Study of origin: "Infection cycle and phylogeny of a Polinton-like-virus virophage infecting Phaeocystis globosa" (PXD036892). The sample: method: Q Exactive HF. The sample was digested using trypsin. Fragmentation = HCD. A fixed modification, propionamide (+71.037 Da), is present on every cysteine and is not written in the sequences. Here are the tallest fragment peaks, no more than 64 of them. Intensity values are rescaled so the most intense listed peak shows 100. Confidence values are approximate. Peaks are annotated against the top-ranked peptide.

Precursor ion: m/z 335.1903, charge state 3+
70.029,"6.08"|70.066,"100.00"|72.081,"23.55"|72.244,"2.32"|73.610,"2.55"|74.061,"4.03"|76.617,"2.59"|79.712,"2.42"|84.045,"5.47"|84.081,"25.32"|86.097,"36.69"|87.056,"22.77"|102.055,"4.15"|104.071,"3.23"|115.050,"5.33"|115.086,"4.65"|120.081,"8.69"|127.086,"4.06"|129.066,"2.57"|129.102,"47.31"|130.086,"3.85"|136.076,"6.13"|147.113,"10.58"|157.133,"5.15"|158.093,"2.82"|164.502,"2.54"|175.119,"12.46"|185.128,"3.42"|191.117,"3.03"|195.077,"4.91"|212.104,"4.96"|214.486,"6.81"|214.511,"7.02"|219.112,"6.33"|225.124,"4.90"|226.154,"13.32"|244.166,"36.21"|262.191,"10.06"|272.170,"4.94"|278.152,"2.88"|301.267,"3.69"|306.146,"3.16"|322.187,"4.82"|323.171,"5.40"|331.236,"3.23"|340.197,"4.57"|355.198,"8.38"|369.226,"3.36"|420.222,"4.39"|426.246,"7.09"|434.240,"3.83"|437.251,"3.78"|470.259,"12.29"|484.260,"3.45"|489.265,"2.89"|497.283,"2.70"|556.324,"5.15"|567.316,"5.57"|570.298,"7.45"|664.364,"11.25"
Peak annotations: 70.066 [imm. P]; 74.061 [y1^2+]; 84.045 [imm. E-H2O]; 84.081 [imm. K-NH3]; 87.056 [a1]; 102.055 [imm. E]; 129.102 [y1-H2O]; 130.086 [y1-NH3]; 147.113 [y1]; 195.077 [b2-NH3]; 212.104 [b2]; 226.154 [y2-H2O]; 244.166 [y2]; 322.187 [b3-H2O]; 323.171 [b3-NH3]; 340.197 [b3]; 355.198 [y3-H2O]; 420.222 [b4-NH3]; 437.251 [b4]; 470.259 [y4]; 567.316 [y5]; 664.364 [y6]
Top hit: NPKPPPEPK [0.99]
PTMs: none; Monoisotopic mass: 1002.5498 Da; Precursor mass error: -0.8 ppm; Intensity explained: 60%; Cleavages seen: 6 of 8; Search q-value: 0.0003; Observed mass: 1002.549 Da; Order not shown by the fragments: N1-P2, P6-E7